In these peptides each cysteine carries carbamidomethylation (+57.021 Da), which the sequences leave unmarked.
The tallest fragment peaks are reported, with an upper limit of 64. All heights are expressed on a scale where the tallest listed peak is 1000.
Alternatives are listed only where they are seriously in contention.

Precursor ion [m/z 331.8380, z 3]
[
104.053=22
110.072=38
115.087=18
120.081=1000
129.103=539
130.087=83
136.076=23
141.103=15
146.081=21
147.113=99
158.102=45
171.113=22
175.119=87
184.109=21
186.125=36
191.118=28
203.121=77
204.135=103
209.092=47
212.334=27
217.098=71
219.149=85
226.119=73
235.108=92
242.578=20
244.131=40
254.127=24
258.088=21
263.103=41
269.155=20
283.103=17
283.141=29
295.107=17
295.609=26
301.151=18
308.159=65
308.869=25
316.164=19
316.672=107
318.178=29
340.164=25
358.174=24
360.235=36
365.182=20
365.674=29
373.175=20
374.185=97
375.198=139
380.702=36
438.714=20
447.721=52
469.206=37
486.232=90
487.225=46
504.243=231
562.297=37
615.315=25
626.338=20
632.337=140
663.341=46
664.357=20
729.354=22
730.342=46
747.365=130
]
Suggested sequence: VFDKEGNGK
Probability: 99%
Modifications: none
Residues the ladder does not order: none
Labelled peaks:
y1 147.113
y2 204.135
y3 318.178
y4 375.198
y5 504.243
y6 632.337
y6^2+ 316.672
y7 747.365
y7^2+ 374.185
y8^2+ 447.721
y1-H2O 129.103
y1-NH3 130.087
y2-H2O 186.125
y3-NH3 301.151
y4-NH3 358.174
y5-H2O 486.232
y6-NH3 615.315
y6-NH3^2+ 308.159
y7-H2O 729.354
y7-NH3 730.342
y7-H2O^2+ 365.182
y7-NH3^2+ 365.674
y8-H2O^2+ 438.714
a2 219.149
internal-FD-CO 235.108
internal-DK 244.131
internal-FD 263.103
internal-DKE 373.175
immonium F 120.081

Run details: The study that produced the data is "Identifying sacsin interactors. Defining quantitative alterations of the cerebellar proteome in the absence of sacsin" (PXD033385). Organisms in this study: Homo sapiens and Mus musculus. The sample: strain: SH-SY5Y; material: SH-SY5Y cells differentiated into neurons; genotype: wild type; treatment: anti-sacsin immunoprecipitation; extract: sacsin immunoprecipitation eluate; method: Q Exactive HF. Cleaved with trypsin. Precursor fragmentation: HCD.